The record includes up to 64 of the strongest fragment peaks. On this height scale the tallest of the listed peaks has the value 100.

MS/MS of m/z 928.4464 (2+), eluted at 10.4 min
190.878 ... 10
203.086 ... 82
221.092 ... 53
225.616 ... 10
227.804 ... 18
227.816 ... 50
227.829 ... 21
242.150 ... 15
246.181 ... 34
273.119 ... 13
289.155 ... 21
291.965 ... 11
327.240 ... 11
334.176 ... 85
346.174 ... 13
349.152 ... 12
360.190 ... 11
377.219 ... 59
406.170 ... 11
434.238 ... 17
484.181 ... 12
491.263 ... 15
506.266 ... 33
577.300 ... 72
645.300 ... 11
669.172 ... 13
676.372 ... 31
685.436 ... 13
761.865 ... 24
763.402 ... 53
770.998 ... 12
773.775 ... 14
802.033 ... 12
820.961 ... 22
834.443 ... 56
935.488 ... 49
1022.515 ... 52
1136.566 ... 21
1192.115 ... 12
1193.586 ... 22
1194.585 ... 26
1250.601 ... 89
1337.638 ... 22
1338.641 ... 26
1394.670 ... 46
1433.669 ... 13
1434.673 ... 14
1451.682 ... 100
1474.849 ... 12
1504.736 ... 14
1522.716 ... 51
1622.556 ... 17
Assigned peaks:
246.181,y2 +VK
377.219,y3 +M
506.266,y4 +E
577.300,y5 +A
676.372,y6 +V
763.402,y7 +S
834.443,y8 +A
935.488,y9 +T
1022.515,y10 +S
1136.566,y11 +N
1193.586,y12 +G
1250.601,y13 +G
1337.638,y14 +S
1394.670,y15 +G
1451.682,y16 +G
1522.716,y17 +A
761.865,y17 2+
221.092,b2 +YG
334.176,b3 +I
1433.669,y16-H2O
645.300,b8-H2O
242.150,internal-GIA
273.119,internal-AGGS
1194.585,y12 iso1
1338.641,y14 iso1
1434.673,y16-H2O iso1
Assignment: YGIAGGSGGNSTASVAEMVK, probability 99%
Molecular formula: C77H126N22O29S; Monoisotopic mass: 1854.8782 Da; Precursor mass error: +0.0 ppm; Matched intensity: 70%; Backbone bonds with an ion: 17 of 19; Measured neutral mass: 1854.878 Da; Order not fixed by the main ion series: Y1-G2, V19-K20

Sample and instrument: The digesting enzyme was trypsin. The peptides were measured on Orbitrap Exploris 240.